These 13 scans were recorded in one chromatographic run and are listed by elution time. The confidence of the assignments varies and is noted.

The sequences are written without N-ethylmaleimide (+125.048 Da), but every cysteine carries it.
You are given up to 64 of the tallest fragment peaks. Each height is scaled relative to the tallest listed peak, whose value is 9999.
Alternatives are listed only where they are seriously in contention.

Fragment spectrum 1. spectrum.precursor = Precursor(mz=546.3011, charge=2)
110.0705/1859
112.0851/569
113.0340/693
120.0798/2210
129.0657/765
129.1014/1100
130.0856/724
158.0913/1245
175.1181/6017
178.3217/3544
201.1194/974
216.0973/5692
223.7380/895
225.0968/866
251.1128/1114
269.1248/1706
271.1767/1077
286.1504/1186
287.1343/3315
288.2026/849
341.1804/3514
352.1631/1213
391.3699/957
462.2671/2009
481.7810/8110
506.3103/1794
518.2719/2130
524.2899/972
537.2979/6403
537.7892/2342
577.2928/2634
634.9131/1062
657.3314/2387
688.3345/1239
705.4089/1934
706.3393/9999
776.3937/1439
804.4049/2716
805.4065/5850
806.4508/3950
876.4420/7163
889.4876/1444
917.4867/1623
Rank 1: ERTAQAFLR
Match confidence: good
Molecular formula: C47H78N16O14 | Backbone bonds with an ion: 7 of 8
Peak annotations: y1 (175.1181), y2 (288.2026), y4 (506.3103), y6 (705.4089), y7 (806.4508), y8++ (481.7810), b2 (286.1504), b6 (657.3314), b7 (804.4049), b8 (917.4867), y1-NH3 (158.0913), y2-NH3 (271.1767), b2-NH3 (269.1248), a8 (889.4876), parent-H2O++ (537.2979), parent-NH3++ (537.7892), imm F (120.0798)

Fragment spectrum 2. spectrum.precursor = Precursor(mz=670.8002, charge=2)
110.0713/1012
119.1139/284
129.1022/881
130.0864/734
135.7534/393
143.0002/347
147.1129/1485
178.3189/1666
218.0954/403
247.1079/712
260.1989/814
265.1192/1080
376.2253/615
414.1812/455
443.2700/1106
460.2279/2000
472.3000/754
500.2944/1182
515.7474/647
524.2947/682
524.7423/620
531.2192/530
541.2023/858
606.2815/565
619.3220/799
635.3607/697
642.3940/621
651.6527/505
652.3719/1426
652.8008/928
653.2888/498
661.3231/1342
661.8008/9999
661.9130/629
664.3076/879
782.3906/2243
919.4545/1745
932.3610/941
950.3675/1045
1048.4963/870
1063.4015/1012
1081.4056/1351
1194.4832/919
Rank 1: no confident match

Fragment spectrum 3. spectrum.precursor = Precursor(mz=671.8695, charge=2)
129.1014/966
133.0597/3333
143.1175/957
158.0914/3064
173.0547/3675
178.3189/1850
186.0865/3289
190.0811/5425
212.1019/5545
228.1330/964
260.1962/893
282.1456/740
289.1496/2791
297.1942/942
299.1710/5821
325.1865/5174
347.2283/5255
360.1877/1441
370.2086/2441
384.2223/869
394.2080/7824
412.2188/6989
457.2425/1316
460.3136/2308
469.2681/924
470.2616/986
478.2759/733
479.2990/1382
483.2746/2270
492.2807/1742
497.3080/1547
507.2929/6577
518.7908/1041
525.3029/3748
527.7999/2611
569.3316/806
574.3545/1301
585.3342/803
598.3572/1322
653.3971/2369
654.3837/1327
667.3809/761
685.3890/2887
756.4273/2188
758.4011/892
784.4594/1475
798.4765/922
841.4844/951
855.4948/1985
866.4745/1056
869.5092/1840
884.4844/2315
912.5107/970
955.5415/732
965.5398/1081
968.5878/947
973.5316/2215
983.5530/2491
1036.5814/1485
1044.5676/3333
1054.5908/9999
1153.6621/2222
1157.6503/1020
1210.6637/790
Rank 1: ANLAVKEDALNGK
Match confidence: tentative
Peak annotations: y9 (973.5316), y10 (1044.5676), y11 (1157.6503), b2 (186.0865), b3 (299.1710), b4 (370.2086), y1-H2O (129.1014), b3-NH3 (282.1456), b8-H2O++ (412.2188), a2 (158.0914)

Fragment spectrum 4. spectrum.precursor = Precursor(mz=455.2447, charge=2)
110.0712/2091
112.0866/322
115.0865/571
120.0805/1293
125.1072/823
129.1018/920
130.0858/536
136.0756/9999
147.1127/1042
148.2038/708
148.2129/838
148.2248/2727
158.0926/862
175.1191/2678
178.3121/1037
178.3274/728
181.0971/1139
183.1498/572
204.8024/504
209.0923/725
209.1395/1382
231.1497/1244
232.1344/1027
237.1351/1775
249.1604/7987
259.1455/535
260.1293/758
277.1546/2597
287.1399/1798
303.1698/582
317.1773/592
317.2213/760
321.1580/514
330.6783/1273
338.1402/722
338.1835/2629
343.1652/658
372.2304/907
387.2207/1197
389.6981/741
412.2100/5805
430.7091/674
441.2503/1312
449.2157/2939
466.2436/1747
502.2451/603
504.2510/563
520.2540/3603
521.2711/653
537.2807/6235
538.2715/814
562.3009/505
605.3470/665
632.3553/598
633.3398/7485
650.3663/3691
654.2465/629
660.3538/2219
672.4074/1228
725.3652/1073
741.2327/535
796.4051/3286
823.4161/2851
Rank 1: no confident match

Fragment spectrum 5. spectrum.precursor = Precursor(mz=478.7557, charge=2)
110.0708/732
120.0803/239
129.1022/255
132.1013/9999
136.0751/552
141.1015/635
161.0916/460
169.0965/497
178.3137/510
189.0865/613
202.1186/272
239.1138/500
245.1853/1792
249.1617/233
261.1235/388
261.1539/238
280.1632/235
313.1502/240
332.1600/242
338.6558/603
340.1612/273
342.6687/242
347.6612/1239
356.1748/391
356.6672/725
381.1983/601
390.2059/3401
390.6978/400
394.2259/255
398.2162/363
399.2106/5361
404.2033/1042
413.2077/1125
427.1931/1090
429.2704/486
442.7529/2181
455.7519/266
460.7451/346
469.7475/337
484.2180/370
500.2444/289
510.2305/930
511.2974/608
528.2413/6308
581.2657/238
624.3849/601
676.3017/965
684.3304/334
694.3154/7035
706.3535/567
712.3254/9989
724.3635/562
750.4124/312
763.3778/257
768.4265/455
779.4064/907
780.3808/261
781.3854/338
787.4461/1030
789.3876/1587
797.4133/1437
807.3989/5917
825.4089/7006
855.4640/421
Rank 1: not identified

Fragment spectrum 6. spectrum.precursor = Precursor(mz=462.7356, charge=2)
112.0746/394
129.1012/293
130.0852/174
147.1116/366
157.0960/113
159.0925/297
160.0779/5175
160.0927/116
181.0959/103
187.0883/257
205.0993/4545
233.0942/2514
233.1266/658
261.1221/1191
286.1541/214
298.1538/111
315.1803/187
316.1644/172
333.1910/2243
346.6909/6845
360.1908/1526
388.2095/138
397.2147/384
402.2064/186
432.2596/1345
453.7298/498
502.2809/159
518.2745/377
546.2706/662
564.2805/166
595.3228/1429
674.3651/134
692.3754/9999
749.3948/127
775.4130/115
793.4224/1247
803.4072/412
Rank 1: MTPYVWK
Match confidence: firm
Molecular formula: C45H65N9O10S | Backbone bonds with an ion: 6 of 6
Peak annotations: y1 (147.1116), y2 (333.1910), y3 (432.2596), y4 (595.3228), y5 (692.3754), y5++ (346.6909), y6 (793.4224), y6++ (397.2147), b2 (233.0942), y1-H2O (129.1012), y1-NH3 (130.0852), y2-H2O (315.1803), y2-NH3 (316.1644), y6-H2O (775.4130), y6-H2O++ (388.2095), a2 (205.0993), parent-H2O++ (453.7298), int(PY-CO) (233.1266), int(PY) (261.1221), int(VW) (286.1541), int(PYV) (360.1908), int(PYVW) (546.2706), imm W (159.0925)

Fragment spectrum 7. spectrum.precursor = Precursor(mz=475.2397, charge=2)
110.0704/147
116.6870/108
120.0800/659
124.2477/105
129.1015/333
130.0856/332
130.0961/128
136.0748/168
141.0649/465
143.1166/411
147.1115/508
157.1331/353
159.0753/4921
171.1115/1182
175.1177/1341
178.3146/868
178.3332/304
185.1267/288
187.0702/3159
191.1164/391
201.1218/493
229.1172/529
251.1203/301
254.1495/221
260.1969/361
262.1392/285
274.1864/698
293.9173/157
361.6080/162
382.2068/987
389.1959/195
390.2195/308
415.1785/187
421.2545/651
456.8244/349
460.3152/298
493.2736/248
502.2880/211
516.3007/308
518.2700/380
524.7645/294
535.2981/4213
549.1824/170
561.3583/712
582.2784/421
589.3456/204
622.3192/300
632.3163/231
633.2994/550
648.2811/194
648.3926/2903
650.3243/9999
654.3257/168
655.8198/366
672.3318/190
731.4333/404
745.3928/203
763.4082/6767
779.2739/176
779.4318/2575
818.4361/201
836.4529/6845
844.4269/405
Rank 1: DALDNFVR
Match confidence: firm
Molecular formula: C41H64N12O14 | Backbone bonds with an ion: 6 of 7
Peak annotations: y1 (175.1177), y2 (274.1864), y3 (421.2545), y4 (535.2981), y5 (650.3243), y6 (763.4082), y6++ (382.2068), b2 (187.0702), b4 (415.1785), y4-NH3 (518.2700), y5-H2O (632.3163), y5-NH3 (633.2994), y6-H2O (745.3928), a2 (159.0753), int(AL-CO) (157.1331), int(AL) (185.1267), int(LD-CO) (201.1218), int(LD) (229.1172), imm F (120.0800)

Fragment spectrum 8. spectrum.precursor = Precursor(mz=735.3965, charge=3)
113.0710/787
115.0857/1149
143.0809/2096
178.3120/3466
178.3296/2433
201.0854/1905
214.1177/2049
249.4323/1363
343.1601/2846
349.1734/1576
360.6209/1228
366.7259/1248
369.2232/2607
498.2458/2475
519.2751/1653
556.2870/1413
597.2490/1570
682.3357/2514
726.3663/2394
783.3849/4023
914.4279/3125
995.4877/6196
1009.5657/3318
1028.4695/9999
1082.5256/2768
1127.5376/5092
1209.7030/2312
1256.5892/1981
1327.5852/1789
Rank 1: RPLSLGGVSAALSPSDAQQPPR
Match confidence: tentative
Peak annotations: y3 (369.2232), y9 (995.4877), y9++ (498.2458), y10 (1082.5256), b11 (1009.5657), b13 (1209.7030)
Looks chimeric with: AAAEVNMTYGLDSK/2 at m/z 735.35, with b2 (143.0809), b3 (214.1177), b4 (343.1601), y3 (349.1734), y5 (519.2751), y6 (682.3357), y7 (783.3849), y8 (914.4279), y9 (1028.4695), y10 (1127.5376)

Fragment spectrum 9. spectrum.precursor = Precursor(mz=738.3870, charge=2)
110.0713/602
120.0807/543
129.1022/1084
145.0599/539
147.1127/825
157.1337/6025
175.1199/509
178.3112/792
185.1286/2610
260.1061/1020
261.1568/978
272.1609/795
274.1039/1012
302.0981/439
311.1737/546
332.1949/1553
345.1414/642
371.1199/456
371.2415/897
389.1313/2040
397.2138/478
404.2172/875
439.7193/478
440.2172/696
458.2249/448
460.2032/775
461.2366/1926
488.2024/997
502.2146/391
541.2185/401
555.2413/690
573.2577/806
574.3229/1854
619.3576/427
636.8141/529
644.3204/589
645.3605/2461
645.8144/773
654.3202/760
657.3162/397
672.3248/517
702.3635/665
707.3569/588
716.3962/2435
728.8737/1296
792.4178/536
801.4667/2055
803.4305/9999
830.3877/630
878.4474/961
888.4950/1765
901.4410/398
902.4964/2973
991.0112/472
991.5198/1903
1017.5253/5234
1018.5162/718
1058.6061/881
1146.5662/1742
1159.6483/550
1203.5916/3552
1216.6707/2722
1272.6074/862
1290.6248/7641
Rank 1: MQGTGLSPSFVPVR
Match confidence: good
Molecular formula: C65H106N18O19S | Backbone bonds with an ion: 7 of 13
Peak annotations: y1 (175.1199), y3 (371.2415), y7 (801.4667), y8 (888.4950), y10 (1058.6061), y11 (1159.6483), y12 (1216.6707), b2 (260.1061), imm F (120.0807)

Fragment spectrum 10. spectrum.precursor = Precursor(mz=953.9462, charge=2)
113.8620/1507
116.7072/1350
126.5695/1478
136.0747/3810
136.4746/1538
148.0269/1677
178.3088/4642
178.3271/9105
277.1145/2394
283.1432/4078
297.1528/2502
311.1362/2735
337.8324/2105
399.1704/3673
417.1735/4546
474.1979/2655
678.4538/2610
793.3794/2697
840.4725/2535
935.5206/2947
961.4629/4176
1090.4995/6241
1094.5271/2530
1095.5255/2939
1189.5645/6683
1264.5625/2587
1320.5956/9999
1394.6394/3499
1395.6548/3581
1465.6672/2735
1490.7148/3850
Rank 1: unassigned

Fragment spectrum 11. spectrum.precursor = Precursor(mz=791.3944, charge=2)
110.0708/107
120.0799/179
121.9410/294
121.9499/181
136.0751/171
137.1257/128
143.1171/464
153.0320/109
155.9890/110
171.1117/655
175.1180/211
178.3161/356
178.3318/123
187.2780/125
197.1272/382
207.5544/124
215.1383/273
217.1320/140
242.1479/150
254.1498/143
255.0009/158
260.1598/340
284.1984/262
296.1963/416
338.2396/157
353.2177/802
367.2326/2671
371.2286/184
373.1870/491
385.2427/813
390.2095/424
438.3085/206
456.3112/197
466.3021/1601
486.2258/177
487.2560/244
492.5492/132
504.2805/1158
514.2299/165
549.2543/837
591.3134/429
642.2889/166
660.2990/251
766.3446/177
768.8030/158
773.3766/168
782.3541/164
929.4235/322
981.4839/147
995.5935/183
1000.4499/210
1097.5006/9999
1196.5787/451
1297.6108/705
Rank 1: unassigned
Seems to contain ions of: AVITVPAYFNDSQR/2 at m/z 790.91, with b2 (171.1117), y1 (175.1180), b3 (284.1984), b4 (385.2427), y3 (390.2095), y6 (766.3446), y8 (1000.4499), y9 (1097.5006), y11 (1297.6108)

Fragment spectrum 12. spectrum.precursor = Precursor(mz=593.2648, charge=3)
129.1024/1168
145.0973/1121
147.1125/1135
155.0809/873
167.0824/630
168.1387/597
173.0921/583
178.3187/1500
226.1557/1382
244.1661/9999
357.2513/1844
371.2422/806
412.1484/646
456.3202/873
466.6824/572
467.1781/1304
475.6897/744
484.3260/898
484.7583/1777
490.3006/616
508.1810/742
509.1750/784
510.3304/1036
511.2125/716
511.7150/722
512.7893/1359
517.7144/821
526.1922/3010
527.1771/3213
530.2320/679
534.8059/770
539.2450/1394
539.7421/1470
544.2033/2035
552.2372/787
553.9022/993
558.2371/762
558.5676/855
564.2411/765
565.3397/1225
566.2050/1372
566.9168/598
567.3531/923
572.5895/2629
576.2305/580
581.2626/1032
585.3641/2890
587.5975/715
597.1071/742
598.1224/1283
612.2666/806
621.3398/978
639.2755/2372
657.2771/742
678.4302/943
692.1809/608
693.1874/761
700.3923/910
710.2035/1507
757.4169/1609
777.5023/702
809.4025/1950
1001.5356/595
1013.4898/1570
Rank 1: unknown

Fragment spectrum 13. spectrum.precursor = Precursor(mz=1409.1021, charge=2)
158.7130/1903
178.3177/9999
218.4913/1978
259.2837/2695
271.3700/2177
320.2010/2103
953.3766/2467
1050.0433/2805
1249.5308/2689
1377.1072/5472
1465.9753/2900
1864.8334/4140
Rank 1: M(ox)PLDEGYMPQINYTGMDLCNTGGR
Match confidence: speculative
Lower-ranked matches: MPLDEGYM(ox)PQINYTGMDLCNTGGR [speculative]
Peak annotations (best match): y11 (1249.5308), y16 (1864.8334), b8 (953.3766), parent-CH4SO++ (1377.1072)

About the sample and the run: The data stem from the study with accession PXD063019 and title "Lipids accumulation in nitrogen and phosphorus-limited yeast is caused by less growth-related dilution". The study covers Yarrowia lipolytica and Rhodotorula toruloides. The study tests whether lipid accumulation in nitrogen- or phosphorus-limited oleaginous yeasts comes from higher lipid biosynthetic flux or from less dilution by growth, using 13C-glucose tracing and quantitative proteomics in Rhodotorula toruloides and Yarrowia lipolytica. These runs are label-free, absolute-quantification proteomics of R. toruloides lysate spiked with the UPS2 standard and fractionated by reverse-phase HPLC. Peptides were produced with trypsin as the protease. Frag. method: HCD.